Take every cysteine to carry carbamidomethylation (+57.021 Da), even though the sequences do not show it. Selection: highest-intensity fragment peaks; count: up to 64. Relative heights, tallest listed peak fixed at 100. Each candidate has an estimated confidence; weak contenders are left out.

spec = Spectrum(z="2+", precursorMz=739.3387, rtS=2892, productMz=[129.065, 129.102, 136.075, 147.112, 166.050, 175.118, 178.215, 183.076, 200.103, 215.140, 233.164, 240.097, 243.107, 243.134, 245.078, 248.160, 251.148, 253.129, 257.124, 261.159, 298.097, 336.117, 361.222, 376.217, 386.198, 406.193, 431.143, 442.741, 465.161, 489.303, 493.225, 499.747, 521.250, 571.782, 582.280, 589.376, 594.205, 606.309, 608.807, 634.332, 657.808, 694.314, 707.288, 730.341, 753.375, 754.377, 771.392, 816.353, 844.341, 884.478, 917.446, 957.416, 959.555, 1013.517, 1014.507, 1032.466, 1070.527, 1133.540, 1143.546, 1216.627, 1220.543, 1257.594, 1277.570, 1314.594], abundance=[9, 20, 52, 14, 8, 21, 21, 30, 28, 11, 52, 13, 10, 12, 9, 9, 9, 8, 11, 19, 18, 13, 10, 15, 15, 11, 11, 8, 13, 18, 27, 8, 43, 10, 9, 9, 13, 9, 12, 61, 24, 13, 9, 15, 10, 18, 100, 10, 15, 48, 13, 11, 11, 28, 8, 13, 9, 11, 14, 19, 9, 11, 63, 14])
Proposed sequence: YGDEELHLCVSR (99%)
Modifications: only the fixed ones
Calculated mass: 1476.6667 Da
Explained intensity: 52%
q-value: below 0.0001
Protein: Insulin receptor (INSR, P06213)
Protein positions: 891-902
Annotation: 175.118 -> y(1) | 361.222 -> y(3) | 521.250 -> y(4) | 634.332 -> y(5) | 771.392 -> y(6) | 386.198 -> y(6) 2+ | 884.478 -> y(7) | 442.741 -> y(7) 2+ | 1013.517 -> y(8) | 571.782 -> y(9) 2+ | 1257.594 -> y(10) | 1314.594 -> y(11) | 657.808 -> y(11) 2+ | 336.117 -> b(3) | 465.161 -> b(4) | 594.205 -> b(5) | 707.288 -> b(6) | 844.341 -> b(7) | 957.416 -> b(8) | 753.375 -> y(6)-H2O | 754.377 -> y(6)-NH3 | 816.353 -> a(7) | 730.341 -> prec-H2O 2+ | 215.140 -> int(EL-CO) | 243.134 -> int(EL) | 245.078 -> int(DE) | 251.148 -> int(LH) | 431.143 -> int(GDEE) | 136.075 -> imm(Y)
Further peaks fit a co-eluting peptide: AQGSTDYFLSSGDK (2+, m/z 738.33): 147.112 -> y(1) | 200.103 -> b(2) | 257.124 -> b(3) | 406.193 -> y(4) | 493.225 -> y(5) | 606.309 -> y(6)

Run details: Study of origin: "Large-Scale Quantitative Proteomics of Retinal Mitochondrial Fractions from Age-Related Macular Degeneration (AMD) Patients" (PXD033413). The sample originates from Homo sapiens. RPE pellets freeze/thawed, differential centrifugation to organelle-enriched fraction; surfactant cocktail extraction, precipitation, on-pellet tryptic digestion; nano-LC (65 cm C18, 180 min) Orbitrap Fusion Lumos DDA, HCD, 240k MS1 (IonStar label-free). Conditions of this sample: material: retinal pigment epithelium, organelle-enriched fraction; clinical group: early AMD (Minnesota Grading System stage 2). Enzyme: trypsin. Measured on Orbitrap Fusion Lumos.